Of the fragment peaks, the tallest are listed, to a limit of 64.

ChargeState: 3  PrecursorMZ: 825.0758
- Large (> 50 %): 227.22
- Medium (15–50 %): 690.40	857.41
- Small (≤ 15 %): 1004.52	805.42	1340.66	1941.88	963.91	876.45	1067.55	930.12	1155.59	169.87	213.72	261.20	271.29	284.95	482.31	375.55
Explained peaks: 690.40 y6; 805.42 y7 +D; 1004.52 y9 +QA; 857.41 b8; 1067.55 b10 +PI; 1340.66 b12 +SW
Plausible peptides:
  MRPASWGAPISWEQADPFASLR (prob. 90%)
Formula: C112H165N31O31S | Calculated monoisotopic mass: 2472.2008 Da | Precursor error: +1.9 ppm | Matched intensity: 32% | Bonds covered: 6 of 21 | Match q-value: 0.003

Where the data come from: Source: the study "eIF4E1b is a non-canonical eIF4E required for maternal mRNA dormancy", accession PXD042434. Sample: Danio rerio. Protein cleavage by trypsin. Fragmentation type: HCD.